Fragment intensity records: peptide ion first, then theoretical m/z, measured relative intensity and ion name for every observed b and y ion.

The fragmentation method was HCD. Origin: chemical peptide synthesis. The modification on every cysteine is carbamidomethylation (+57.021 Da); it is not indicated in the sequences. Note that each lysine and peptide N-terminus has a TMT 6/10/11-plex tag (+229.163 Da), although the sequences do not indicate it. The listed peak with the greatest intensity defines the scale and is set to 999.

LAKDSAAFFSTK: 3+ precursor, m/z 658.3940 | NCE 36
343.254 → 170 (b1)
376.276 → 270 (y1)
386.278 → 80 (b3 2+)
414.291 → 90 (b2)
443.792 → 999 (b4 2+)
477.323 → 260 (y2)
487.308 → 290 (b5 2+)
522.826 → 519 (b6 2+)
558.345 → 849 (b7 2+)
564.355 → 589 (y3)
631.879 → 639 (b8 2+)
705.413 → 250 (b9 2+)
711.424 → 509 (y4)
748.929 → 130 (b10 2+)
771.549 → 20 (b3)
780.445 → 70 (y10 2+)
799.453 → 40 (b11 2+)
815.964 → 230 (y11 2+)
858.492 → 350 (y5)
886.576 → 100 (b4)
929.529 → 230 (y6)
973.608 → 30 (b5)
1000.567 → 90 (y7)
1044.645 → 70 (b6)
1087.599 → 330 (y8)
1115.682 → 110 (b7)
1202.625 → 80 (y9)
1262.751 → 70 (b8)
1409.819 → 40 (b9)
1496.851 → 20 (b10)

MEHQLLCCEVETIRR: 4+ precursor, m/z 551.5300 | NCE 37
175.119 → 350 (y1)
222.656 → 10 (y3 2+)
273.180 → 90 (y4 2+)
314.160 → 270 (b3 2+)
331.220 → 20 (y2)
337.701 → 20 (y5 2+)
361.211 → 130 (b1)
378.189 → 999 (b4 2+)
387.235 → 150 (y6 2+)
408.194 → 200 (y9 3+)
434.731 → 250 (b5 2+)
444.304 → 20 (y3)
451.756 → 70 (y7 2+)
490.253 → 849 (b2)
531.772 → 220 (y8 2+)
545.352 → 80 (y4)
571.288 → 50 (b7 2+)
571.956 → 30 (y13 3+)
611.787 → 739 (y9 2+)
627.312 → 789 (b3)
651.304 → 20 (b8 2+)
668.329 → 839 (y10 2+)
674.394 → 60 (y5)
715.825 → 30 (b9 2+)
724.871 → 639 (y11 2+)
755.371 → 110 (b4)
773.463 → 40 (y6)
788.900 → 190 (y12 2+)
857.430 → 20 (y13 2+)
868.455 → 40 (b5)
902.505 → 20 (y7)
981.539 → 30 (b6)
1062.536 → 30 (y8)
1222.567 → 10 (y9)

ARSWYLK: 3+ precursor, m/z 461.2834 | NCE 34
229.158 → 222 (b2 2+)
245.184 → 32 (y2 2+)
272.674 → 127 (b3 2+)
301.207 → 32 (b1)
365.714 → 63 (b4 2+)
376.276 → 904 (y1)
447.245 → 143 (b5 2+)
457.308 → 16 (b2)
489.360 → 999 (y2)
503.787 → 127 (b6 2+)
541.321 → 63 (y6 2+)
544.340 → 48 (b3)
652.423 → 317 (y3)
730.420 → 16 (b4)
838.502 → 79 (y4)
893.483 → 32 (b5)
925.534 → 63 (y5)
1006.567 → 32 (b6)

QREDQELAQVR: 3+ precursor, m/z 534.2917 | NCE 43
175.119 → 539 (y1)
257.669 → 140 (b2 2+)
274.187 → 90 (y2)
322.190 → 110 (b3 2+)
358.229 → 110 (b1)
379.703 → 999 (b4 2+)
402.246 → 90 (y3)
443.733 → 100 (b5 2+)
473.283 → 260 (y4)
508.254 → 360 (b6 2+)
564.796 → 190 (b7 2+)
586.367 → 150 (y5)
600.315 → 140 (b8 2+)
622.323 → 10 (y10 2+)
664.344 → 60 (b9 2+)
713.878 → 30 (b10 2+)
715.410 → 70 (y6)
758.399 → 40 (b4)
843.468 → 120 (y7)
958.495 → 20 (y8)
1015.501 → 20 (b6)
1087.538 → 20 (y9)

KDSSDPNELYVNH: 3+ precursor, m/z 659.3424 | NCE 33
156.077 → 450 (y1)
270.120 → 290 (y2)
351.731 → 150 (b2 2+)
369.188 → 80 (y3)
395.247 → 20 (b3 2+)
438.763 → 20 (b4 2+)
496.277 → 999 (b5 2+)
532.251 → 40 (y4)
544.803 → 40 (b6 2+)
601.825 → 190 (b7 2+)
645.336 → 20 (y5)
666.346 → 999 (b8 2+)
702.455 → 20 (b2)
722.888 → 799 (b9 2+)
804.419 → 300 (b10 2+)
853.954 → 60 (b11 2+)
910.975 → 50 (b12 2+)
985.474 → 30 (y8)
991.546 → 110 (b5)
1331.684 → 10 (b8)

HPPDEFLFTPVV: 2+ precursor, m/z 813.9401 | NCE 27
217.155 → 60 (y2)
314.207 → 999 (y3)
367.229 → 160 (b1)
415.255 → 240 (y4)
476.740 → 280 (b6 2+)
533.282 → 559 (b7 2+)
562.324 → 20 (y5)
606.816 → 539 (b8 2+)
657.340 → 519 (b9 2+)
676.362 → 30 (b4)
705.866 → 150 (b10 2+)
755.401 → 200 (b11 2+)
952.473 → 70 (b6)
1065.557 → 180 (b7)
1066.546 → 50 (y9)
1212.625 → 220 (b8)
1260.651 → 30 (y11)
1313.673 → 430 (b9)

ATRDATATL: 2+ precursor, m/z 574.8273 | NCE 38
132.102 → 190 (y1)
233.150 → 549 (y2)
301.207 → 330 (b1)
304.187 → 40 (y3)
337.195 → 999 (b4 2+)
372.714 → 150 (b5 2+)
402.255 → 80 (b2)
423.238 → 310 (b6 2+)
458.756 → 450 (b7 2+)
509.280 → 549 (b8 2+)
558.356 → 50 (b3)
673.383 → 60 (b4)
744.420 → 30 (b5)
845.468 → 100 (b6)
848.447 → 110 (y8)
916.505 → 150 (b7)
1017.553 → 30 (b8)